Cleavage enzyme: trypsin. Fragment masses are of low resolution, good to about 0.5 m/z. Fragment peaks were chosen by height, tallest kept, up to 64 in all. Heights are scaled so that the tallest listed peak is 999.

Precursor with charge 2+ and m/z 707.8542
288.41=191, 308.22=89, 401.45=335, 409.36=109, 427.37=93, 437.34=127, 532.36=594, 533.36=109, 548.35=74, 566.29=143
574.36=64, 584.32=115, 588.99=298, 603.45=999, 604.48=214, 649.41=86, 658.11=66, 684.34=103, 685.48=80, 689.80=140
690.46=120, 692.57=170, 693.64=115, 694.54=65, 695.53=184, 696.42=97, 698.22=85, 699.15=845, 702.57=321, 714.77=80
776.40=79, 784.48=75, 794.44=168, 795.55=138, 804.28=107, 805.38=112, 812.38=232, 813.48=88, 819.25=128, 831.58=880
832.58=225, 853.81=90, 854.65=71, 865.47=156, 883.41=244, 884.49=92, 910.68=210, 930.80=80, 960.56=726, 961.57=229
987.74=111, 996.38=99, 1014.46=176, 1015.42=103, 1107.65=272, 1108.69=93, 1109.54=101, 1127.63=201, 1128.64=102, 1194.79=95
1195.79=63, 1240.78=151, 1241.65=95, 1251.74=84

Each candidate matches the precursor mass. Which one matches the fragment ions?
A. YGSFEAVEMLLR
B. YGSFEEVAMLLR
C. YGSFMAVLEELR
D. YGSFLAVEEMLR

B, sequence YGSFEEVAMLLR.

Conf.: 0.99
Peak identities:
y5+ 603.45
y7+ 831.58
precursor-H2O++ 699.15
y8+ 960.56
y4+ 532.36
y3+ 401.45
y6+ 702.57
y9+ 1107.65
b8+ 883.41
b7+ 812.38
y8+ iso1 961.57
y7+ iso1 832.58
y5+ iso1 604.48
b10+ 1127.63
y2+ 288.41
b9+ 1014.46
b7-H2O+ 794.44
b8-H2O+ 865.47
b11+ 1240.78
b5-H2O+ 566.29
b4-H2O+ 437.34
b5+ 584.32
y4+ iso1 533.36
b9+ iso1 1015.42
b10+ iso1 1128.64
b10-H2O+ 1109.54
b11+ iso1 1241.65
y10+ 1194.79
y9+ iso1 1108.69
a4+ 427.37
b8+ iso1 884.49
b3+ 308.22
b7+ iso1 813.48
y11+ 1251.74
a7+ 784.48
y10+ iso1 1195.79